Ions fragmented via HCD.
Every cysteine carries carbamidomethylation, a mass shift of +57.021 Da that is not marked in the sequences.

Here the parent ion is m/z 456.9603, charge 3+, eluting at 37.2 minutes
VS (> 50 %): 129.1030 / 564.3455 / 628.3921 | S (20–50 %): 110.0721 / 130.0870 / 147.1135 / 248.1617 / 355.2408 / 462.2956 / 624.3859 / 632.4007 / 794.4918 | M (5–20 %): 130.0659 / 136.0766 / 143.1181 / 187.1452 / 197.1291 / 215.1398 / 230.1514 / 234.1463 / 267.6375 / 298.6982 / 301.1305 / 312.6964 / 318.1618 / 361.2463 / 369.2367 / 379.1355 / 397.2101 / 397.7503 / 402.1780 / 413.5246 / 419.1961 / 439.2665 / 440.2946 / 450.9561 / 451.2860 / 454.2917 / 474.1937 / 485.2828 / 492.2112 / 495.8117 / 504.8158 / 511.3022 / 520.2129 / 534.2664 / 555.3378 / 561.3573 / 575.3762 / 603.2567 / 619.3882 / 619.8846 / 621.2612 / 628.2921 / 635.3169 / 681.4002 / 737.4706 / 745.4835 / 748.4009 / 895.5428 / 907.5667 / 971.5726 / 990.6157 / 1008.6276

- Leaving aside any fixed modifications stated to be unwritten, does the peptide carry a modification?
  Modifications to report: none.

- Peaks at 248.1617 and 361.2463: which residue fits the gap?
  A difference of 113.0846 is observed; it matches leucine or isoleucine (L/I), residue mass 113.0841.

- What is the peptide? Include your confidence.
    LKRPELGLTLTK: 99%

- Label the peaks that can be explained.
  129.10 → y1-H2O
130.09 → y1-NH3
147.11 → y1
187.15 → internal LT-CO
197.13 → internal LT-H2O
215.14 → internal LT
230.15 → y2-H2O
248.16 → y2
312.70 → b5++
361.25 → y3
369.24 → b6++
397.21 → internal PELG
397.75 → b7++
450.96 → parent-H2O+++
451.29 → parent-NH3+++
454.29 → b8++
462.30 → y4
495.81 → b9-H2O++
504.82 → b9++
511.30 → internal KRPE
555.34 → y10-H2O++
561.36 → b10++
564.35 → y10++
575.38 → y5
619.39 → y11-H2O++
619.88 → y11-NH3++
624.39 → b5
628.39 → y11++
632.40 → y6
737.47 → b6
745.48 → y7
794.49 → b7
971.57 → y9
990.62 → b9-H2O
1008.63 → b9

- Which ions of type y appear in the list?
  y1, y2, y3, y4, y5, y6, y7, y9, y10 and y11.

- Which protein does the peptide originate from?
  Glycogenin-2 (GYG2, O15488), residues 108 to 119.